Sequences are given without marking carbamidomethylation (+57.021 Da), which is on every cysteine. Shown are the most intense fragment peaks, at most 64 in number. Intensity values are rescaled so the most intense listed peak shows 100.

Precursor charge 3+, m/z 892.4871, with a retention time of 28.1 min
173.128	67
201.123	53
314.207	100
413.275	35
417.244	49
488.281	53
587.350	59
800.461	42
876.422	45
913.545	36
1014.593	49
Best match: SILVIADHNNQTLNGATLNVVAAAQK, 0.90
Elemental formula: C115H195N35O38
Error: -0.3 ppm
Share of listed intensity explained: 92%
Cleavages seen: 9 of 25
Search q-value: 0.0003
Peak annotations: 173.128 is a_2+, 201.123 is b_2+, 314.207 is b_3+, 413.275 is b_4+, 417.244 is y_4+, 488.281 is y_5+, 587.350 is y_6+, 800.461 is y_8+, 913.545 is y_9+, 1014.593 is y_10+

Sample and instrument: Metaproteomic analysis of biological traces recovered from historical garments to identify proteins from humans, microbes and other organisms. Thirteen textile samples were analysed. The sample: material: biological traces on historical clothing; extract: SDS-PAGE single band, trypsin digest. Digested with trypsin. Analysis was carried out on Orbitrap Astral.